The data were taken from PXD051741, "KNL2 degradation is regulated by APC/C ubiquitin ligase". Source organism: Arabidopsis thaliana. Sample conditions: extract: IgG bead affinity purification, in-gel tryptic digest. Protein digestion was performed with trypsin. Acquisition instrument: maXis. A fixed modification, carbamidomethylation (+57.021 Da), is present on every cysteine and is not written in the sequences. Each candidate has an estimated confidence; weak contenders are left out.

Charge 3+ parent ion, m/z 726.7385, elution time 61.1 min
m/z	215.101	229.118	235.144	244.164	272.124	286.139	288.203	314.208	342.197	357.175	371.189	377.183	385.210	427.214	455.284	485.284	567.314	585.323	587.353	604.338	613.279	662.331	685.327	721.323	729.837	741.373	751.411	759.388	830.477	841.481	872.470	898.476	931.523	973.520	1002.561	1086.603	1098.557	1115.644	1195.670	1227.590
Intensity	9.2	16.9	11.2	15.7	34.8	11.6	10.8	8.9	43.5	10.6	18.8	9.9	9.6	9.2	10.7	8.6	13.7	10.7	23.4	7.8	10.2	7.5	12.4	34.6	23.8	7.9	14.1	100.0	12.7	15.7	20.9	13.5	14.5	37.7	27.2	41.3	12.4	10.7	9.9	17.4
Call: AVDAVLSVIDPEKPEIVDLR (medium)
Fragment assignments:
ion	m/z
y2	288.203
y7	841.481
y8++	485.284
y10	1195.670
b3	286.139
b4	357.175
b19++	1002.561